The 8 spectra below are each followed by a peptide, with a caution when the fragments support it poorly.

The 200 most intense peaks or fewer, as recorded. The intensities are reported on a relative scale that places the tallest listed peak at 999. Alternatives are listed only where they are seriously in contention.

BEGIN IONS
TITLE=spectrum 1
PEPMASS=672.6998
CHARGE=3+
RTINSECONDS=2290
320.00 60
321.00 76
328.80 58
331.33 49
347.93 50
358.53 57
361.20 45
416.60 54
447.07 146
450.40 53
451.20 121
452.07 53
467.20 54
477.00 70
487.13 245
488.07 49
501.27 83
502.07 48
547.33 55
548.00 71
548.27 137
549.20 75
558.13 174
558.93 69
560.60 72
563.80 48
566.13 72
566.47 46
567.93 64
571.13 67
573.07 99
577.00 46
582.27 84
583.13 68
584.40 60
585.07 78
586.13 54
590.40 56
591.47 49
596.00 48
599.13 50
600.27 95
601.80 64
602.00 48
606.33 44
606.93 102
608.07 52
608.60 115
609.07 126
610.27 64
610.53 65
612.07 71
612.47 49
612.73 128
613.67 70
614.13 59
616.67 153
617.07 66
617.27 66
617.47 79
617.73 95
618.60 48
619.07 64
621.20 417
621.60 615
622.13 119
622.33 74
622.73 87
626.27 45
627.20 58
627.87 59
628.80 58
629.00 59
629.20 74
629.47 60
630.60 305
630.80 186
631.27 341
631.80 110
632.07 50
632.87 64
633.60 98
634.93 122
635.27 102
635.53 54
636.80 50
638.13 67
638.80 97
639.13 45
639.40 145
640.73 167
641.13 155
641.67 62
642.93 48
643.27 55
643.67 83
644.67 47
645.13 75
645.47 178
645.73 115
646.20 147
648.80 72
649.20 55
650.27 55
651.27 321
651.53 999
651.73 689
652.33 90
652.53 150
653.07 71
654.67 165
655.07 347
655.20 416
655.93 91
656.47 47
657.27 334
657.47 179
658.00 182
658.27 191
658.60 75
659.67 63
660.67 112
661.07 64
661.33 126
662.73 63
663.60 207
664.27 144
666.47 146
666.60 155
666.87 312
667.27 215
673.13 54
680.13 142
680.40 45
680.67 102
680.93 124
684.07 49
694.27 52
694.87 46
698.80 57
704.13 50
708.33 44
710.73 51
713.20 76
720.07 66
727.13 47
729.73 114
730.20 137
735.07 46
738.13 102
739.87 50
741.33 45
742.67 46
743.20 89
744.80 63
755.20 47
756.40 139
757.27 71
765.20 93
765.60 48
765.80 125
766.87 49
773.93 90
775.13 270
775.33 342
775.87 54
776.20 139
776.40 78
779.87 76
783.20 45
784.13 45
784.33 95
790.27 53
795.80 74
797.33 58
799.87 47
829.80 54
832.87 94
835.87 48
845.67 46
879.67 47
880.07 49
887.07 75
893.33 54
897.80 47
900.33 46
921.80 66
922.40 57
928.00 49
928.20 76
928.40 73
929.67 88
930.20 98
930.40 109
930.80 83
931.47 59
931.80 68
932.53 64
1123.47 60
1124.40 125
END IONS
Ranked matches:
#1 [+304.2071]-K[+114.0317]LDYGQHVVAGTPGR [90%]
Monoisotopic mass: 2015.0761 Da
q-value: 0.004
From protein: Eukaryotic initiation factor 4A-III (EIF4A3, P38919)
Precursor neutral mass: 2015.078 Da
Order not fixed by the main ion series: L2-D3, Y4-Q6, G11-R15
Peak identities: 621.60 is y12^2 | 775.33 is b3 | 631.27 is b7^2 | 657.27 is y7 | 666.87 is parent-18^3 | 487.13 is y5 | 558.13 is y6 | 756.40 is y8 or b10-18^2 | 729.73 is b9^2 | 1123.47 is b6 | 547.33 is b1 | 488.07 is y5 isotope

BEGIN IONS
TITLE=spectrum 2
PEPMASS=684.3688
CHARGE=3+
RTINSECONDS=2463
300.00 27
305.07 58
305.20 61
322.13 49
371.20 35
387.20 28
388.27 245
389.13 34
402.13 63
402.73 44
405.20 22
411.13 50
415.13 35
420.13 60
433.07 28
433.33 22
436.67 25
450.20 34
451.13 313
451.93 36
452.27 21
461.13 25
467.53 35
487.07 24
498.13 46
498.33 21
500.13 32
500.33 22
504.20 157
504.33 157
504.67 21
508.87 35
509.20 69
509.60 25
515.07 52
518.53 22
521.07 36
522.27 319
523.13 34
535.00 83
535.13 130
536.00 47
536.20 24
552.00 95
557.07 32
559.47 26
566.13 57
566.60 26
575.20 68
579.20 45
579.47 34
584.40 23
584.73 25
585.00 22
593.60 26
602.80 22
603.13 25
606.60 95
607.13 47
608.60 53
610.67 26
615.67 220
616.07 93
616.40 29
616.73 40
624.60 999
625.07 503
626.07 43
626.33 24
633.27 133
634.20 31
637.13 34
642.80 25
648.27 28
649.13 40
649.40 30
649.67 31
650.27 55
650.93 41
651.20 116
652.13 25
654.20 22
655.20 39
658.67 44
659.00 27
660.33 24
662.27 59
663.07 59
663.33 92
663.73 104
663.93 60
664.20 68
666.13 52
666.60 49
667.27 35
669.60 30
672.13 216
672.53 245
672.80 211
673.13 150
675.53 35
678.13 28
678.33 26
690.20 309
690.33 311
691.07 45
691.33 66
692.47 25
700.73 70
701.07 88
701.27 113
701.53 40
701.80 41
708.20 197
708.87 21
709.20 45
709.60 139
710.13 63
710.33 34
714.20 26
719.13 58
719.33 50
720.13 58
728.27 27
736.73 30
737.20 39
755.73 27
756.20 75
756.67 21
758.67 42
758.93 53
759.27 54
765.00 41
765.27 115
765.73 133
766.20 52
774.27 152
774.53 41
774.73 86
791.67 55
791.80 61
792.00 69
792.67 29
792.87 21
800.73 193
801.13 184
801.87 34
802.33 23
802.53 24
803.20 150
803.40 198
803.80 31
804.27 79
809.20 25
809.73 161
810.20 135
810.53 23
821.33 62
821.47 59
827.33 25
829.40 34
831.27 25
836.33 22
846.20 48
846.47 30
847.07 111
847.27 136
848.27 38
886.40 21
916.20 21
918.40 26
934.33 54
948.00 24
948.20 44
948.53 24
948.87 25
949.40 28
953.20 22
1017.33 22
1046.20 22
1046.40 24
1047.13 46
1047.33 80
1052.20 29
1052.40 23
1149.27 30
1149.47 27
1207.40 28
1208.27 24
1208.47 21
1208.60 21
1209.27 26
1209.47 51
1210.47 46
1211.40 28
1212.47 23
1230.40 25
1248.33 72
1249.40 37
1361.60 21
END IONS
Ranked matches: unassigned
Precursor neutral mass: 2050.085 Da

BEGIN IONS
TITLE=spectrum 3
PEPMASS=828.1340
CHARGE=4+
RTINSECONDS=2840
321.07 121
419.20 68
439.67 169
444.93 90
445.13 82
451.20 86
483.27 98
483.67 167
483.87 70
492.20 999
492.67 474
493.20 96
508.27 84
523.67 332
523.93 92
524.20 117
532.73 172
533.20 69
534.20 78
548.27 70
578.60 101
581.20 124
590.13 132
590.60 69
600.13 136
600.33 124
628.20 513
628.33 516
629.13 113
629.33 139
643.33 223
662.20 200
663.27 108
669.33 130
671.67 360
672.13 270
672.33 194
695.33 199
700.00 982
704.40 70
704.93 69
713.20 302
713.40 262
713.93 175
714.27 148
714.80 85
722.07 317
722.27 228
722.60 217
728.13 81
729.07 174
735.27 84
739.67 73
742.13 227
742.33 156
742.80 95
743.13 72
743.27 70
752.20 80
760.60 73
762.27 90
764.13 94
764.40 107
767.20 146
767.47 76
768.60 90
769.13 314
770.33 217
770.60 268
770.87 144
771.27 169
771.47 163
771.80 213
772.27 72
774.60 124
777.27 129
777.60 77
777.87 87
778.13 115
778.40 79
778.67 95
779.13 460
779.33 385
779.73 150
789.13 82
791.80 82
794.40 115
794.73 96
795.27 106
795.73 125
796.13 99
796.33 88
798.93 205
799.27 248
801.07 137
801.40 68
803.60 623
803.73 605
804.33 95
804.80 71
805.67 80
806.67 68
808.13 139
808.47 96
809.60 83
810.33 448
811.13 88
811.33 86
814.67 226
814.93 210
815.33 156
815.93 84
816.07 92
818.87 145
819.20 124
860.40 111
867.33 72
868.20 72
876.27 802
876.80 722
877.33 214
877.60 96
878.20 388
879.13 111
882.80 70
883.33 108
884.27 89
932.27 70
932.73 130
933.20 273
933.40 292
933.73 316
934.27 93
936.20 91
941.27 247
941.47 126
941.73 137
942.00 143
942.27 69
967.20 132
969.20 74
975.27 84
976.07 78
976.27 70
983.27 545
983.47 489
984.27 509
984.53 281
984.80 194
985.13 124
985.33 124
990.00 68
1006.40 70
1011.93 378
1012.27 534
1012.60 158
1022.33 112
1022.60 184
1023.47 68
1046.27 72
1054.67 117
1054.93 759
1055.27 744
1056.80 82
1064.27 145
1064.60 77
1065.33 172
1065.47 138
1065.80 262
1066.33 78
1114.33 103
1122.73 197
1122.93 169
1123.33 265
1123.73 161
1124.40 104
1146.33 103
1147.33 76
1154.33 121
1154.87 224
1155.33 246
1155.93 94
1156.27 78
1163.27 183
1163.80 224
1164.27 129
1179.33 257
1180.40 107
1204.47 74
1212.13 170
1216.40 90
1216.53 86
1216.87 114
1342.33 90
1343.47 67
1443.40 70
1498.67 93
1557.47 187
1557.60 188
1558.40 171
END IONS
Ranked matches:
#1 [+304.2071]-NDQDTWDYTNPNLSGQGDPGSNPNK[+114.0317]R isolated at M+1 [90%]
Monoisotopic mass: 3307.4938 Da
From protein: Heterogeneous nuclear ribonucleoprotein L (HNRNPL, P14866)
Precursor neutral mass: 3308.507 Da (M+1 peak)
Order not fixed by the main ion series: P11-N12, G15-Q16, G17-D18, G20-S21, P23-R26
Peak identities: 492.20 is y8^2 | 876.27 is y16^2 | 983.27 is y8 | 628.33 is y4 | 878.20 is b5 | 933.73 is y17^2 | 1179.33 is b7 | 941.27 is b13^2 | 1155.33 is y10 | 742.13 is y5 | 662.20 is b3 | 984.80 is b14^2 | 1557.60 is b10 | 1065.33 is y19^2 | 1212.13 is b19^2 | 1122.93 is y20^2 | 1064.27 is b6 | 770.87 is y14^2 | 777.27 is b4 | 879.13 is b5 isotope | 663.27 is b3 isotope | 1180.40 is b7 isotope | 1342.33 is b8 | 534.20 is b2 | 867.33 is y16-18^2 | 1443.40 is b9 | 932.27 is b13-18^2 | 419.20 is b1 | 1343.47 is b8 isotope

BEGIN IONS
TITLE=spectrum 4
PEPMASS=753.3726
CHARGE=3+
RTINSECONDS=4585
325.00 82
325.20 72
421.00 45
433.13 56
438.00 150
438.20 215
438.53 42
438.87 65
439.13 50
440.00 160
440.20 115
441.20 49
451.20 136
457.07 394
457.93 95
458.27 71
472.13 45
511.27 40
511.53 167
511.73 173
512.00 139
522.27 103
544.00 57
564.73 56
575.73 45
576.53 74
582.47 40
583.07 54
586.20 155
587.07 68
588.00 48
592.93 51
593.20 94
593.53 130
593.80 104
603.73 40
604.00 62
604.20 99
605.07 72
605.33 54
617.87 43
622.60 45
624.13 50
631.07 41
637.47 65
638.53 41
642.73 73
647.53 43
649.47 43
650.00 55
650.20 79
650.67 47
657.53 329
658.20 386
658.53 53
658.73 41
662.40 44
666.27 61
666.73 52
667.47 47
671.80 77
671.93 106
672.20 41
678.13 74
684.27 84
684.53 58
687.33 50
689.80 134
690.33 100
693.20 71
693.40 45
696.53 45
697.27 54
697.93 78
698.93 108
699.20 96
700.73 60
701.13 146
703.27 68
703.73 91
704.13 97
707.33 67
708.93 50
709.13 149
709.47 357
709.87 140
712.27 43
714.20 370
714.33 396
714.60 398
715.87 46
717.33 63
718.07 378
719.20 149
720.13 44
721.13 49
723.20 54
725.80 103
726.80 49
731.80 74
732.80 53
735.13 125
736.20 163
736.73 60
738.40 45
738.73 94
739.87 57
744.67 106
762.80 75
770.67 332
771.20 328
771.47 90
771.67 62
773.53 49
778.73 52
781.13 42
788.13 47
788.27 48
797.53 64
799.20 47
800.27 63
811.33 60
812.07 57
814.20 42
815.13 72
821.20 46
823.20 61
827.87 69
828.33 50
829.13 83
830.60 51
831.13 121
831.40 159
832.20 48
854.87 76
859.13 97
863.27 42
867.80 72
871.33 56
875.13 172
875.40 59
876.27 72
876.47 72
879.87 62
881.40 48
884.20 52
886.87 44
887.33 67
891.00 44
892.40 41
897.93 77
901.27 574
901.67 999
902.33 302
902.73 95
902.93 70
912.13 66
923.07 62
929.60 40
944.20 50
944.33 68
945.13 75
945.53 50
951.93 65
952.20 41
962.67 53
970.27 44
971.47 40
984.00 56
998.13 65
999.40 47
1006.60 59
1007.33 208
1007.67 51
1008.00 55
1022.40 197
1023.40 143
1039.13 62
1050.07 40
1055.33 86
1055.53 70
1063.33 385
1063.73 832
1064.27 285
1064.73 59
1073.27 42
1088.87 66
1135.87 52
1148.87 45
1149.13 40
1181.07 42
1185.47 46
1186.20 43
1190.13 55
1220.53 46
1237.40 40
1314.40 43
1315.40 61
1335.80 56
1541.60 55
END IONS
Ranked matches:
#1 [+304.2071]-EQQNAFYEILNM[+15.9949]PNLN [90%]
Monoisotopic mass: 2257.1010 Da
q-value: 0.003
From protein: Immunoglobulin G-binding protein A (spa, P38507)
Precursor neutral mass: 2257.096 Da
Order not fixed by the main ion series: E1-Q3, N4-A5, P13-N14
Peak identities: 901.67 is b12^2 | 1063.73 is b15^2 | 714.60 is b9^2 | 457.07 is y4 | 658.20 is b8^2 | 718.07 is y6 | 770.67 is b10^2 | 1007.33 is b14^2 | 1022.40 is b6 | 875.13 is b5 | 440.00 is y4-17 | 831.40 is y7 | 586.20 is y5-18 | 719.20 is y6 isotope | 701.13 is y6-17 | 1023.40 is b6 isotope | 690.33 is b3 | 604.20 is y5 | 457.93 is y4 isotope | 944.33 is y8 | 1185.47 is b7 | 1314.40 is b8

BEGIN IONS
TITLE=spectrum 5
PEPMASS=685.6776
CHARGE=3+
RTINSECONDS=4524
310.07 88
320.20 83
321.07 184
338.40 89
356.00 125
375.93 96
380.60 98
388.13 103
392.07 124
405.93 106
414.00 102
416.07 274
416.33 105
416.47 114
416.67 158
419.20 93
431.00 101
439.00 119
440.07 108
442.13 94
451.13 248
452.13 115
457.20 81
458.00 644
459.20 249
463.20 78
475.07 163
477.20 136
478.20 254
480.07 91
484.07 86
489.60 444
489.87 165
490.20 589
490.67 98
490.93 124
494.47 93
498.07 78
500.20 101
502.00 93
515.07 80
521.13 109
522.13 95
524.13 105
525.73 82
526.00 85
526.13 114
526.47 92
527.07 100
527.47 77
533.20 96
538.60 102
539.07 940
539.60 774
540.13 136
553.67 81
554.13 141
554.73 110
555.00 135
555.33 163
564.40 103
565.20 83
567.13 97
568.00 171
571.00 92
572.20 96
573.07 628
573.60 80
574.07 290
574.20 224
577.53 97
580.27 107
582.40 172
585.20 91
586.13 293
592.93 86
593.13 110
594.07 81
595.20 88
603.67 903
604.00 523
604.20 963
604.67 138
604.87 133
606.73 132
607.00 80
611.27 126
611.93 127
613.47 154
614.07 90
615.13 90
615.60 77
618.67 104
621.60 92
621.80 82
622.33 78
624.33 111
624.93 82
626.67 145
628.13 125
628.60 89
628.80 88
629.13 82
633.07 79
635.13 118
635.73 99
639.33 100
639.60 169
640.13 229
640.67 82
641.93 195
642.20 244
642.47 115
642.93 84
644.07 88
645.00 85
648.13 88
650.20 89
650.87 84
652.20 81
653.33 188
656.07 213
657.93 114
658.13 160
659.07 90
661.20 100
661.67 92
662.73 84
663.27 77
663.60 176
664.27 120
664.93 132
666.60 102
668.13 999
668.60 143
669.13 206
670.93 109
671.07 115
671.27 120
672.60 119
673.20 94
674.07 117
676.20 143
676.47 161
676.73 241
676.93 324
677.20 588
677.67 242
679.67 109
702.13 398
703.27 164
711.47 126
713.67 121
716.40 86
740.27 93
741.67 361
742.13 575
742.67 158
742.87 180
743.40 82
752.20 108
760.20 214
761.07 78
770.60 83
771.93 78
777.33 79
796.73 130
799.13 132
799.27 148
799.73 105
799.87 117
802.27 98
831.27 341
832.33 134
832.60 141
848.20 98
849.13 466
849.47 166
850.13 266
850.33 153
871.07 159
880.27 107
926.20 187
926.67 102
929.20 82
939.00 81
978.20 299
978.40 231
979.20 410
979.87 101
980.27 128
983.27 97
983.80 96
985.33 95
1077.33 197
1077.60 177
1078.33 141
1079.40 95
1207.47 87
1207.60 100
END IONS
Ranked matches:
#1 [+304.2071]-GGPPFAFVEFEDPRDA [99%]
Monoisotopic mass: 2054.0070 Da
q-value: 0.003
From protein: Serine/arginine-rich splicing factor 1 (SRSF1, Q07955)
Precursor neutral mass: 2054.011 Da
Order not fixed by the main ion series: G1-F5, F7-V8, P13-A16
Peak identities: 668.13 is b10-18^2 | 539.07 is y9^2 or b8^2 | 603.67 is b9^2 | 458.00 is y4 | 573.07 is y5 | 677.20 is b10^2 | 849.13 is y7 | 489.60 is y8^2 | 702.13 is y6 | 741.67 is b11^2 | 831.27 is b6 | 978.20 is y8 | 760.20 is b5 | 1077.33 is y9 or b8 | 703.27 is y6 isotope | 832.33 is b6 isotope | 648.13 is y11^2 | 761.07 is b5 isotope | 498.07 is b3-18

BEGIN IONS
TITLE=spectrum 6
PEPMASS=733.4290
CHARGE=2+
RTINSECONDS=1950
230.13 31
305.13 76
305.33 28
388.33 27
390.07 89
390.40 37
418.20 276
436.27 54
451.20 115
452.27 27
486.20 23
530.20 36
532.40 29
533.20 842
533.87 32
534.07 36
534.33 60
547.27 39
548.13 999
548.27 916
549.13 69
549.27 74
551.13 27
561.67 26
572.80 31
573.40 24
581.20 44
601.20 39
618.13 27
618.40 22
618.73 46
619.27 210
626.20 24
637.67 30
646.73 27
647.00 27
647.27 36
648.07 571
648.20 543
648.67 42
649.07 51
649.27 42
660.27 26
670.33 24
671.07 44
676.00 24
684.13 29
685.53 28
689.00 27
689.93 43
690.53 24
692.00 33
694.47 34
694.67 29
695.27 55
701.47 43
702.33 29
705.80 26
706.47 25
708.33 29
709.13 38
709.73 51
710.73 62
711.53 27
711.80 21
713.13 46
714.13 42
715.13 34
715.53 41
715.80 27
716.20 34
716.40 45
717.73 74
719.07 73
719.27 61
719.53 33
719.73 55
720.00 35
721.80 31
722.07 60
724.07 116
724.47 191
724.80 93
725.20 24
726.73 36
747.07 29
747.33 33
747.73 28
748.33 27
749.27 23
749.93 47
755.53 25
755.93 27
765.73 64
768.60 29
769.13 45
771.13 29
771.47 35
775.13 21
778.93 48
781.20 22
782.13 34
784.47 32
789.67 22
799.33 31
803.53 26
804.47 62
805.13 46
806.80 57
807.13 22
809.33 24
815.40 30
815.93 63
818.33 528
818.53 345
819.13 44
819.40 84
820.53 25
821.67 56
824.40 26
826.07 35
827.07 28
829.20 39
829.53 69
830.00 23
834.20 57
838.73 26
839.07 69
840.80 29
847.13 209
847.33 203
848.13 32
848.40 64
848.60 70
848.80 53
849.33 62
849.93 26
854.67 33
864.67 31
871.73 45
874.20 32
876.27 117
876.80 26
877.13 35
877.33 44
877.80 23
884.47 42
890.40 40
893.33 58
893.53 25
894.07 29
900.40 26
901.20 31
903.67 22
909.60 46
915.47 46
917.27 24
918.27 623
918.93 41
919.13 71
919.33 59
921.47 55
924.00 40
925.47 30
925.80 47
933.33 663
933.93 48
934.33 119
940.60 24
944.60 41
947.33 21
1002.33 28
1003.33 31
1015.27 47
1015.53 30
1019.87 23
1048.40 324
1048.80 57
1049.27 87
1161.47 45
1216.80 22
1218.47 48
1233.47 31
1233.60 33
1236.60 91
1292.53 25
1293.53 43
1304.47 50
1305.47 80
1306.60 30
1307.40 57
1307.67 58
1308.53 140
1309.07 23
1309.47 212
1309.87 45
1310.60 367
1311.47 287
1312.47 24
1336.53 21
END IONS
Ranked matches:
#1 [+304.2071]-LN[+0.9840]DAQAPK[+304.2071] [99%]
Monoisotopic mass: 1464.8433 Da
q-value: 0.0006
From protein: Immunoglobulin G-binding protein A (spa, P38507)
Precursor neutral mass: 1464.843 Da
Order not fixed by the main ion series: none
Peak identities: 548.13 is y2 | 533.20 is b2 | 933.33 is y6 | 918.27 is b6 | 648.07 is b3 | 818.33 is y5 | 1048.40 is y7 | 418.20 is b1 | 619.27 is y3 | 847.33 is b5 | 724.47 is parent-18^2 | 451.20 is y1 | 390.07 is a1 | 719.27 is b4 | 747.33 is y4 | 452.27 is y1 isotope

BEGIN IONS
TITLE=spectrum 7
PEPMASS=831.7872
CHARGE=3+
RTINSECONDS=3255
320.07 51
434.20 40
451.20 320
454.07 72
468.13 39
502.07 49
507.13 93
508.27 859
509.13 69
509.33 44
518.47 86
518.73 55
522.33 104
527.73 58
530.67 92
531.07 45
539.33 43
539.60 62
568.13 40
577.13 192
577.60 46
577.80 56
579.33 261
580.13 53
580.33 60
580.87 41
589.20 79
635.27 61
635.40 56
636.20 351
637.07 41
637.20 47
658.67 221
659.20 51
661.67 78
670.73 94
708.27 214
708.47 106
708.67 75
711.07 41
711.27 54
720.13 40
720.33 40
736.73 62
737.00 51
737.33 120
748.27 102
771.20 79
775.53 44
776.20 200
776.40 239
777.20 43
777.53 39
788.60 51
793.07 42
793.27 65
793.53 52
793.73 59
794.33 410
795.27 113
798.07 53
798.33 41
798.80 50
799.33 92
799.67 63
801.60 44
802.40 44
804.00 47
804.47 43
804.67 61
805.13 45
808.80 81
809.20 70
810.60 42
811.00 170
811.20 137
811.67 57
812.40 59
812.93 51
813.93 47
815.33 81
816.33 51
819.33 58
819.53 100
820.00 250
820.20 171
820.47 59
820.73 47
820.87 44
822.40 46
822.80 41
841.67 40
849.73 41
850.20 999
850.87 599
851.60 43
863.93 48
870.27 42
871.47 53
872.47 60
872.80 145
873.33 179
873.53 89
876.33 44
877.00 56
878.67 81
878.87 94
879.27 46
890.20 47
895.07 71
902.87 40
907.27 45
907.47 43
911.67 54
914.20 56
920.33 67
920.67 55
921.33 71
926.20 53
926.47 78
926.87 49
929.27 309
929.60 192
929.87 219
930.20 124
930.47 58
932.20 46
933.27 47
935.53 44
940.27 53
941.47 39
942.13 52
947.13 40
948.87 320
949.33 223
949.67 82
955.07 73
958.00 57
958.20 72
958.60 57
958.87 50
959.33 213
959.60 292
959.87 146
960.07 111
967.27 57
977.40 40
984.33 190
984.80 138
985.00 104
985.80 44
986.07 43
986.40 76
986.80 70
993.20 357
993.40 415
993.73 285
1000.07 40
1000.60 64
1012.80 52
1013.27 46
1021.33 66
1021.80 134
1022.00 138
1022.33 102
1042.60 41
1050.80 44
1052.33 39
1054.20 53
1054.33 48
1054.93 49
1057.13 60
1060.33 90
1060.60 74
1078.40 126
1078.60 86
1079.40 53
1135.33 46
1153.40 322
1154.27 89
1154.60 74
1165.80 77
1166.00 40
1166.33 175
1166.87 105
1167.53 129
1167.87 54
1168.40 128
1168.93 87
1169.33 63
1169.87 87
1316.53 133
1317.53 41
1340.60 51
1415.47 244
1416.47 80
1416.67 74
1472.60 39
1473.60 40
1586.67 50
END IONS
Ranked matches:
#1 [+304.2071]-YGGETK[+114.0317]VYVGNLGTGAGK[+304.2071] [90%]
Monoisotopic mass: 2492.3408 Da
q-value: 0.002
From protein: Serine/arginine-rich splicing factor 7 (SRSF7, Q16629)
Precursor neutral mass: 2492.340 Da
Order not fixed by the main ion series: G2-K6
Peak identities: 850.20 is b12^2 | 508.27 is y2 | 993.40 is b16^2 | 794.33 is y6 | 636.20 is y4 | 1153.40 is b7 | 451.20 is y1 | 948.87 is b15-18^2 | 929.27 is b14^2 | 579.33 is y3 | 1415.47 is b9 | 776.40 is y6-18 | 658.67 is b8^2 | 708.27 is b9^2 | 577.13 is b7^2 | 1022.00 is b17^2 | 1316.53 is b8 | 1078.40 is y9 | 737.33 is y5 | 795.27 is y6 isotope | 670.73 is y11^2 | 878.87 is b13^2 | 507.13 is b2-18 | 1154.27 is b7 isotope | 1416.47 is b9 isotope | 509.13 is y2 isotope | 1340.60 is y11 | 1586.67 is b11 | 1054.33 is b6 | 907.47 is y7 | 1317.53 is b8 isotope | 637.07 is y4 isotope | 1473.60 is b10 isotope | 468.13 is b1 | 1472.60 is b10

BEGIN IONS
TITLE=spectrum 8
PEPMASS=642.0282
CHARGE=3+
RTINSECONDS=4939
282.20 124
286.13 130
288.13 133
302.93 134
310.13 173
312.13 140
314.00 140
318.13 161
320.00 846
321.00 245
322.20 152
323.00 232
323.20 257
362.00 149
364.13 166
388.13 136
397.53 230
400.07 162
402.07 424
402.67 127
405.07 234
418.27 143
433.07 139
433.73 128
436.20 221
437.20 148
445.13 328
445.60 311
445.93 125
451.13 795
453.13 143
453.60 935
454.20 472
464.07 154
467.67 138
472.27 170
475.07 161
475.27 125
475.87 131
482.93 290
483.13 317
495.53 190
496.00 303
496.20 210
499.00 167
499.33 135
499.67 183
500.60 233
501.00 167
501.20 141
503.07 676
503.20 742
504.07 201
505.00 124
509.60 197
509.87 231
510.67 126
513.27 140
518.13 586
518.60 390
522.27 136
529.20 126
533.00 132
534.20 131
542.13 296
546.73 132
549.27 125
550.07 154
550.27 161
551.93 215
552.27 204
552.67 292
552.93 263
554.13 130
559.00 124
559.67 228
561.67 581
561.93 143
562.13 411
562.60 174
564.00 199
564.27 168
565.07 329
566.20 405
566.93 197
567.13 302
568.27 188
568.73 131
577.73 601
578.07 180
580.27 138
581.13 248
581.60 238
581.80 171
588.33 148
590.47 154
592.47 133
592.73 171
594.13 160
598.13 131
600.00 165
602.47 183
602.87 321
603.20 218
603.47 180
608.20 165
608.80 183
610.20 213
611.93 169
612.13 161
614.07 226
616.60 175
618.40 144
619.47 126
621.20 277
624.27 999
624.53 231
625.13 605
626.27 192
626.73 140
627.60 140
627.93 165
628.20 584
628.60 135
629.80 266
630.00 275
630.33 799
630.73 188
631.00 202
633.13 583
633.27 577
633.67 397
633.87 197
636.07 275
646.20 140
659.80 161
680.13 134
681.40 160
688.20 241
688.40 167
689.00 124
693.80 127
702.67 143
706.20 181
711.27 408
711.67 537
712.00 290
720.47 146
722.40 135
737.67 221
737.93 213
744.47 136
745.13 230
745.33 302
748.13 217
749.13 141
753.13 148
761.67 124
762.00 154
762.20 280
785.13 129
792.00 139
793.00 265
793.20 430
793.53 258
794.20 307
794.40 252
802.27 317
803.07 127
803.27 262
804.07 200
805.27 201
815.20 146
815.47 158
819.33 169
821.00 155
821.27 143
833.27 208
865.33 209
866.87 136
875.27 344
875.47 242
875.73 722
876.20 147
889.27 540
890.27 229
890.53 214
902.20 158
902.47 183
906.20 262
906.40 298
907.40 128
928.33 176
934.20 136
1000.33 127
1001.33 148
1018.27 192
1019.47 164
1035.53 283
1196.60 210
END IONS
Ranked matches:
#1 [+304.2071]-LIDFLESGK[+114.0317]TNLR [90%]
Monoisotopic mass: 1923.0638 Da
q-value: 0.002
From protein: Probable ATP-dependent RNA helicase DDX17 (DDX17, Q92841)
Precursor neutral mass: 1923.063 Da
Order not fixed by the main ion series: L1-D3
Peak identities: 875.73 is b12^2 | 503.07 is y4 | 518.13 is b6^2 | 561.67 is b7^2 | 889.27 is y7 | 711.67 is b9^2 | 793.20 is b4 | 402.07 is y3 | 566.20 is y9^2 | 445.13 is y7^2 | 802.27 is y6 | 745.33 is y5 | 906.40 is b5 | 890.27 is y7 isotope | 1018.27 is y8 | 646.20 is b3 | 288.13 is y2 | 907.40 is b5 isotope | 803.07 is y6 isotope

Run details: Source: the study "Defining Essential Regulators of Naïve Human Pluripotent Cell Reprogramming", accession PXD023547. This one is from Homo sapiens. The study identifies regulators of human primed-to-naïve pluripotent stem cell reprogramming using a genome-wide CRISPR screen. The mass spectrometry part uses qPLEX-RIME to compare chromatin-bound interactors of the PRC1.3 subunit PCGF3 in primed cells, primed cells after 48 hours in 5i/L/A reprogramming medium, naïve cells and primed cells lacking PCGF3/5, multiplexed with TMT 16-plex. Sample conditions: material: pluripotent stem cell chromatin; extract: anti-PCGF3+5 chromatin immunoprecipitation (RIME). Digestion: trypsin. Which instrument and fragmentation? Orbitrap Fusion Lumos and CID. Fragment m/z values are accurate only to about 0.5.